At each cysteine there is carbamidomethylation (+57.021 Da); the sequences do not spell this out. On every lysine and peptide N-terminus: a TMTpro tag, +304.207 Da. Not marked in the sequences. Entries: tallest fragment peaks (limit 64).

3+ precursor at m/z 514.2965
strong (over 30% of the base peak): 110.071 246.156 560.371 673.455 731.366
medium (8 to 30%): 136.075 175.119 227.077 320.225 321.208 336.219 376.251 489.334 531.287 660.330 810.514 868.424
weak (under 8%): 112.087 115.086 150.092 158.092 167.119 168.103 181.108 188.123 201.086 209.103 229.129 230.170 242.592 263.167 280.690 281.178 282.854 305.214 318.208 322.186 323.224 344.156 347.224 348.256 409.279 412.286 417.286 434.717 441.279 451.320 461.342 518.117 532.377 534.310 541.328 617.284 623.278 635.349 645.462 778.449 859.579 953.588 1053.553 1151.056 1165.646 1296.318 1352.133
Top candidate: AIALHAEGIDAR - high, 99%
Formula: C61[13C]7H114N18[15N]2O20
Monoisotopic mass: 1539.8694 Da
Mass error: -1.1 ppm
Bond coverage: 10 of 11
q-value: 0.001
Peak identities: [(110.071, "imm(H)"), (112.087, "imm(R-NH3)"), (158.092, "y1-NH3"), (175.119, "y1"), (181.108, "internal HA-CO"), (201.086, "internal AE"), (209.103, "internal HA"), (229.129, "y2-NH3"), (246.156, "y2"), (305.214, "tag ion"), (322.186, "internal ALH"), (344.156, "y3-NH3"), (348.256, "a1"), (376.251, "b1"), (434.717, "y8++"), (441.279, "b6++"), (461.342, "a2"), (489.334, "b2"), (531.287, "y5"), (532.377, "a3"), (534.310, "b8++"), (560.371, "b3"), (645.462, "a4"), (660.330, "y6"), (673.455, "b4"), (731.366, "y7"), (810.514, "b5"), (868.424, "y8")]

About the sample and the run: Digestion of the proteins employed trypsin. The peptides were measured on Orbitrap Exploris 480. The peak lists were processed by MaxQuant, which moves fragments of known charge to their 1+ m/z.